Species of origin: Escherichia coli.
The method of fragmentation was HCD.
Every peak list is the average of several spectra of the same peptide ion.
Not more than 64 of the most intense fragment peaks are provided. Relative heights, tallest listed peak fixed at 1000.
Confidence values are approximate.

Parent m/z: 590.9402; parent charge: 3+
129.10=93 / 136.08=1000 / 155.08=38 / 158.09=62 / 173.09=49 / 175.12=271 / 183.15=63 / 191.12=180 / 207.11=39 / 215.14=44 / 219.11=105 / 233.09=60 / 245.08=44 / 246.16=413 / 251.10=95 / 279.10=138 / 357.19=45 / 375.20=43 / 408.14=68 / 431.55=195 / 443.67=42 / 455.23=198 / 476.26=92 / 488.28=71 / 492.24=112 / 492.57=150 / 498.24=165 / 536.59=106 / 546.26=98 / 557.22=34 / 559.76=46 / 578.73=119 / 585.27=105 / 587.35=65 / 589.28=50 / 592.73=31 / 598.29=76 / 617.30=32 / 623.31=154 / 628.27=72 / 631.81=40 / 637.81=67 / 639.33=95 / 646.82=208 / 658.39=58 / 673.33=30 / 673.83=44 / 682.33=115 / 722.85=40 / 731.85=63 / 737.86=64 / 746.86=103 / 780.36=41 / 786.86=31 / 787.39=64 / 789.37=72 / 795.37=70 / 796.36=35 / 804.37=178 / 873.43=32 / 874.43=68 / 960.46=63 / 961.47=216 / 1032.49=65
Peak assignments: 136.08 is Imm-Y, 158.09 is y1-NH3, 175.12 is y1, 246.16 is y2, 251.10 is a2, 279.10 is b2, 357.19 is y3-H2O, 375.20 is y3, 488.28 is y4, 498.24 is y14+++, 536.59 is y15+++, 585.27 is prec-NH3+++, 587.35 is y5, 658.39 is y6, 737.86 is y14-H2O++, 746.86 is y14++, 795.37 is y15-H2O++, 804.37 is y15++
Possible sequences:
#1 YDEAPSNVAQAVIEAR and a potassium ion in place of a proton (+37.956 Da), position not fixed by the fragments (prob. 99%)
Source protein: Elongation factor G (fusA, P0A6M8) | Taxon: Escherichia coli